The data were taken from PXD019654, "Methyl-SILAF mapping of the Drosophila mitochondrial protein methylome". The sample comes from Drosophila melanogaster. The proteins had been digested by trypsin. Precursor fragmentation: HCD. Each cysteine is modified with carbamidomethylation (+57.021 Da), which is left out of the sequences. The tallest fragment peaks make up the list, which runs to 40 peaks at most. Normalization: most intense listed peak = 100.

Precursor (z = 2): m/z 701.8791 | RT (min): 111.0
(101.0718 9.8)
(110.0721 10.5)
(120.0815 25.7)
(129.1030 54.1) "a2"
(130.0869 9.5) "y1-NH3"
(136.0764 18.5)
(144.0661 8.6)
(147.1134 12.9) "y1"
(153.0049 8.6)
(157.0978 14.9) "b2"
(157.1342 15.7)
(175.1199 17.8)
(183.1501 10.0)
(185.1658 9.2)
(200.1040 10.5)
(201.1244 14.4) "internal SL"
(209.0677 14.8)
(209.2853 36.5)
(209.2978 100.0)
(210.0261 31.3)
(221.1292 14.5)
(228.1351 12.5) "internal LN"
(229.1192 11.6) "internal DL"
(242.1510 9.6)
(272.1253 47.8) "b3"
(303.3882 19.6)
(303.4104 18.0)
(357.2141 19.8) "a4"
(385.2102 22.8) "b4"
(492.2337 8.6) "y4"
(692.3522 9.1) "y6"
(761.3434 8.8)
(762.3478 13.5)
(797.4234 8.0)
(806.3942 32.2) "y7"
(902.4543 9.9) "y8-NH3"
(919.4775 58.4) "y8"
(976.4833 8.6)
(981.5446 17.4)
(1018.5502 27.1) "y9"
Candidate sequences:
  GVDLVLNSLSEEK [near certain]
Formula: C60H103N15O23 | Mass error: +6.1 ppm | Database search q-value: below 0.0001 | Source protein: Fatty acid synthase (FASN1, B7Z001) | Location: 1769-1781 | Organism: Drosophila melanogaster | Residues the ladder does not order: G1-V2, S8-L9, S10-E12